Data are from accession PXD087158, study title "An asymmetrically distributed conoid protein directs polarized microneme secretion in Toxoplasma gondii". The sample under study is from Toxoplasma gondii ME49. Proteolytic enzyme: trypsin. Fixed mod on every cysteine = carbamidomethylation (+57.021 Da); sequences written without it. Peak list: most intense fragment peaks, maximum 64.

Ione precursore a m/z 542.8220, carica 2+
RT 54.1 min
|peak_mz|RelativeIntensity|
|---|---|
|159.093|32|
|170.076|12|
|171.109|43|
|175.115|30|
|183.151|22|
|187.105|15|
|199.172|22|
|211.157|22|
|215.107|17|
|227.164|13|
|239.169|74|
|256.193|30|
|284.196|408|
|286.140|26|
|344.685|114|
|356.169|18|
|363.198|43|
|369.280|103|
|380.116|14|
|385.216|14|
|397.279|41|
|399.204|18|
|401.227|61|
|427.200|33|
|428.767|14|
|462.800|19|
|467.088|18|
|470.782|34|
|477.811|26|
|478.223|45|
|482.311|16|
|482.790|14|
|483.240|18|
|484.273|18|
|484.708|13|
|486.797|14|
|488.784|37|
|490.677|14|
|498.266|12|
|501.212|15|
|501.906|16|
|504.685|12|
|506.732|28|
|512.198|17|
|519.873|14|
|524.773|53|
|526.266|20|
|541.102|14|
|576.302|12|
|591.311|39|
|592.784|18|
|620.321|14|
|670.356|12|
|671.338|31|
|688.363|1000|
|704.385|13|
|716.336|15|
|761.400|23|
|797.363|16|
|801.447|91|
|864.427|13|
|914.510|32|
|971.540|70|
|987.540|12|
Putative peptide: LGLLPIDSTR (99%)
Elemental formula: C48H85N13O15
Calculated mass: 1083.6288 Da
Mass error: +0.6 ppm
Share of listed intensity explained: 62%
Backbone bonds with an ion: 6 of 9
From protein: DNA-directed RNA polymerase II RPB3 (POLR2C, A0A125YK37)
Location: 212-221
Organism: Toxoplasma gondii
Observed mass: 1083.629 Da
Residues whose order the peaks leave open: G2-L3, S8-R10
Explained peaks: 363.198 [y3]; 478.223 [y4]; 591.311 [y5]; 688.363 [y6]; 344.685 [y6²⁺]; 801.447 [y7]; 401.227 [y7²⁺]; 971.540 [y9]; 284.196 [b3]; 397.279 [b4]; 670.356 [y6-H2O]; 671.338 [y6-NH3]